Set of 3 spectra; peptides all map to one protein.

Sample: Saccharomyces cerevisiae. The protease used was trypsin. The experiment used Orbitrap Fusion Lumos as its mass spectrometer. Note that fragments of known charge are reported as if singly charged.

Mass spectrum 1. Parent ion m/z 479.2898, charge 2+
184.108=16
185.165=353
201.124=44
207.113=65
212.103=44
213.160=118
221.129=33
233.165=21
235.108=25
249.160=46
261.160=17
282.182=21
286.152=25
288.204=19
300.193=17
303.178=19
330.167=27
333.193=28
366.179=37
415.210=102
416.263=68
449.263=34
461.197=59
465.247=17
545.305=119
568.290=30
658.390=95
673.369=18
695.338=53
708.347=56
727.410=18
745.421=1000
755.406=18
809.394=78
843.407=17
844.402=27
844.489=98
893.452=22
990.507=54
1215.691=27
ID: LVSLELQR [0.99]
Fragment assignments: 185.165 -> a2, 201.124 -> internal SL, 213.160 -> b2, 282.182 -> b3-H2O, 286.152 -> y2-NH3, 300.193 -> b3, 303.178 -> y2, 330.167 -> internal SLE, 416.263 -> y3, 545.305 -> y4, 658.390 -> y5, 727.410 -> y6-H2O, 745.421 -> y6, 844.489 -> y7

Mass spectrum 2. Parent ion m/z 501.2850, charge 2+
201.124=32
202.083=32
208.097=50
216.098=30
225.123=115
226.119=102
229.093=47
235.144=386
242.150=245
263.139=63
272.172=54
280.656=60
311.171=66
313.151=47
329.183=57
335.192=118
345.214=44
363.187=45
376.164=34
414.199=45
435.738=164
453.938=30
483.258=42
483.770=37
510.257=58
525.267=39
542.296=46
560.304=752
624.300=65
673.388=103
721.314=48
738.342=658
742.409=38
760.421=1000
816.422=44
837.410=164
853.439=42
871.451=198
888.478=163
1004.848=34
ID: IQSLPQSTK [0.99]
Fragment assignments: 201.124 -> internal SL, 216.098 -> internal QS, 225.123 -> b2-NH3, 226.119 -> internal PQ, 242.150 -> b2, 280.656 -> y5^2+, 311.171 -> b3-H2O, 313.151 -> internal PQS, 329.183 -> b3, 335.192 -> y3, 414.199 -> internal PQST, 435.738 -> y8-H2O^2+, 542.296 -> y5-H2O, 560.304 -> y5, 673.388 -> y6, 742.409 -> y7-H2O, 760.421 -> y7, 871.451 -> y8-NH3, 888.478 -> y8

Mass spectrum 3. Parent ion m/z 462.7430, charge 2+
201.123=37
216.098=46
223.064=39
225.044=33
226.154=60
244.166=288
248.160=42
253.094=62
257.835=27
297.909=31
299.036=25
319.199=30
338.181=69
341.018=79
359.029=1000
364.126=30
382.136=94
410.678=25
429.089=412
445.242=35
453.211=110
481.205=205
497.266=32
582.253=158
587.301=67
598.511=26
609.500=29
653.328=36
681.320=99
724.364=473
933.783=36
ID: SIHDEVPK [0.99]
Fragment assignments: 201.123 -> b2, 226.154 -> y2-H2O, 244.166 -> y2, 338.181 -> b3, 364.126 -> internal HDE-H2O, 382.136 -> internal HDE, 453.211 -> b4, 481.205 -> internal HDEV, 582.253 -> b5, 587.301 -> y5, 653.328 -> a6, 681.320 -> b6, 724.364 -> y6

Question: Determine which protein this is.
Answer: Adenylate cyclase (CYR1, P08678).